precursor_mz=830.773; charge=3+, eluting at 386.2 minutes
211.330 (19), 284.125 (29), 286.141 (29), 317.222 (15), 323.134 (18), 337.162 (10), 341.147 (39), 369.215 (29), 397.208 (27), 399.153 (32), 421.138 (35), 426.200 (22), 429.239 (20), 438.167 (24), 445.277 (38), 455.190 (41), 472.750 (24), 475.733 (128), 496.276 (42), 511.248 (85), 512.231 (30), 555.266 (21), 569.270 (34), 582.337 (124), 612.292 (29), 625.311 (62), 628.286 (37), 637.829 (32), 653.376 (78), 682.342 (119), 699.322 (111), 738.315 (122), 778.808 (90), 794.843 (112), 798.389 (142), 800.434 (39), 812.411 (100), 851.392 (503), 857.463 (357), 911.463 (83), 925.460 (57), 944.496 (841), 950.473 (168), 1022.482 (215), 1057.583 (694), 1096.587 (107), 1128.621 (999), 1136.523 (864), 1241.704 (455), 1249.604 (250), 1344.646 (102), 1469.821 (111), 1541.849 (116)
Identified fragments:
mz,ion
1128.621,y(11)
1136.523,b(11)
944.496,y(9)
1057.583,y(10)
851.392,b(8)
1241.704,y(12)
857.463,y(8)
1249.604,b(12)
950.473,b(9)
582.337,y(5)
738.315,b(7)
1469.821,y(14)
653.376,y(6)
496.276,PADIV internal
455.190,b(4)
800.434,y(7)
341.147,PQD internal
445.277,y(4)
399.153,DPAD internal
284.125,DPA internal
286.141,VAD internal
397.208,PADI internal
472.750,y(9)^2
438.167,b(4)-17
429.239,y(8)^2
323.134,b(3)-17
317.222,y(3)
337.162,AHQ internal
Peptide: NPQDPADIVADLLALSGFAHQAVK
Estimated confidence: 75%
Could also be: PNQDPADIVADLLALSGFAHQAVK (25%)
These differ by one swap of neighbours.
Neutral mass: 2489.297 Da

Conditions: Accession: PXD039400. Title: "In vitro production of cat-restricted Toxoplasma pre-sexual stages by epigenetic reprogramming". Species in the dataset: Homo sapiens and Toxoplasma gondii RH. Recorded for this sample: strain: RH AP2XII-1 mAID / AP2XI-2 mAID; material: infected human foreskin fibroblast cells; genotype: AP2XII-1 and AP2XI-2 conditional double knockdown (auxin-inducible degron); treatment: indole-3-acetic acid (AP2 depletion); time: 48 h; medium: DMEM with 10% fetal bovine serum. Cleavage enzyme: trypsin. Recorded on Q Exactive HF.